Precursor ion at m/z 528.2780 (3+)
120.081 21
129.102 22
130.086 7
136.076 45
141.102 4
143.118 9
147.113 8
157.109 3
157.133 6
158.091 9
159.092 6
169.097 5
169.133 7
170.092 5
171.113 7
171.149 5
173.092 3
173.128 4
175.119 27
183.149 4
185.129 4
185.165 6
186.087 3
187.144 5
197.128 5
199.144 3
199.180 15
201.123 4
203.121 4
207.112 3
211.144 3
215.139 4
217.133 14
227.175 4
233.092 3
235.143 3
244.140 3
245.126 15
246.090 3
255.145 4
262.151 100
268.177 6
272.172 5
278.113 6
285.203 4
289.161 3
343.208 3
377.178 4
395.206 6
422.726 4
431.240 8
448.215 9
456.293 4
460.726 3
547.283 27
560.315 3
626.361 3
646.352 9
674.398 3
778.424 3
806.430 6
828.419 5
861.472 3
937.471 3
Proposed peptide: KRPFYNMVVADSR
Confidence in the match: confident, 99%
Modifications: none; Chemical formula: C70H111N21O19S; Intensity explained: 62%; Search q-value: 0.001; Neutral mass: 1581.812 Da; Residues the ladder does not order: K1-R2, P3-N6
Assigned peaks: 175.119 is y1, 262.151 is y2, 377.178 is y3, 448.215 is y4, 547.283 is y5, 646.352 is y6, 285.203 is b2, 806.430 is b6, 937.471 is b7, 157.109 is y1-H2O, 158.091 is y1-NH3, 244.140 is y2-H2O, 245.126 is y2-NH3, 268.177 is b2-NH3, 395.206 is b6-NH3 2+, 460.726 is b7-NH3 2+, 143.118 is int VA-CO, 171.113 is int VA, 171.149 is int VV-CO, 199.144 is int VV, 246.090 is int NM, 278.113 is int YN, 120.081 is imm. F, 136.076 is imm. Y

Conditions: Digestion of the proteins employed trypsin. Peptides were fragmented with HCD and the spectra were recorded on Q Exactive Plus.